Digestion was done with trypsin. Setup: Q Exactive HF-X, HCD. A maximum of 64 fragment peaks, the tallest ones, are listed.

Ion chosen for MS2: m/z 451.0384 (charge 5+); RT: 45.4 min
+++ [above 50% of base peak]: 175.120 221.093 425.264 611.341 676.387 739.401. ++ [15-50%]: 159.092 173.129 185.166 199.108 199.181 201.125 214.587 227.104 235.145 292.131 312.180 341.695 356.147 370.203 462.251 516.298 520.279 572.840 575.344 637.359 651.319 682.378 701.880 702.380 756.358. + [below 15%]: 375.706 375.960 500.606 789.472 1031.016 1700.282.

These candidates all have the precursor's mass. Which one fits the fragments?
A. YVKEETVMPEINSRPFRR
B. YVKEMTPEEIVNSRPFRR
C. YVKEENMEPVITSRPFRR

Option B, YVKEMTPEEIVNSRPFRR. Matched ions (b and y): 4 for A, 9 for B and 3 for C.

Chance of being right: 99%
Annotation: 175.120: y1; 235.145: a2; 356.147: internal PEE; 500.606: y12^3+; 516.298: y8^2+; 520.279: b4; 572.840: y9^2+; 575.344: y4; 637.359: y10^2+; 651.319: b5; 701.880: y11^2+; 702.380: y11^2+ M+1